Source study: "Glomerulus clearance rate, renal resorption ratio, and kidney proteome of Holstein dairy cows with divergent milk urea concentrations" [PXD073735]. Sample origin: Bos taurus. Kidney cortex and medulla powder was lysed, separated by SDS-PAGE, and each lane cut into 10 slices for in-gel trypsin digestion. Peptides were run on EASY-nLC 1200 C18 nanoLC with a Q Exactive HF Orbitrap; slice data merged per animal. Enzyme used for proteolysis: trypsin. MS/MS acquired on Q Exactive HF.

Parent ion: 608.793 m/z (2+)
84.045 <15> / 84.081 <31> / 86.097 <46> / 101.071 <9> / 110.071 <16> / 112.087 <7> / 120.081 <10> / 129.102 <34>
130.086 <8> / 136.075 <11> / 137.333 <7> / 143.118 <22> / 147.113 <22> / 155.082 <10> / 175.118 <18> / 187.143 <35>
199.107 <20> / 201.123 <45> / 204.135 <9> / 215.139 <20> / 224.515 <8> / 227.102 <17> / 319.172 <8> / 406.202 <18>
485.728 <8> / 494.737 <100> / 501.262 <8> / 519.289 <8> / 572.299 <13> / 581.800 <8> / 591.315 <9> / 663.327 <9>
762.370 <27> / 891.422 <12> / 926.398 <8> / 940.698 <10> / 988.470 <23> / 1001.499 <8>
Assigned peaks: 175.118 y1 +R, 319.172 y3 +GS, 406.202 y4 +S, 519.289 y5 +L, 762.370 y7 +DQ, 891.422 y8 +E, 988.470 y9 +P, 494.737 y9^2, 485.728 y9-H2O^2, 201.123 a2, 199.107 internal PE-CO, 227.102 internal PE, 84.045 imm. E-H2O, 86.097 imm. L/I, 101.071 imm. Q, 112.087 imm. R-NH3
Rank 1: DIPEDQLSGSR
Chance of being right: 99%
Mods: none
Elemental formula: C49H81N15O21
Intensity explained: 54%
Backbone bonds with an ion: 7 of 10
Protein: Hexosaminidase D (HEXD, A6QNR0)
Residues: 195-205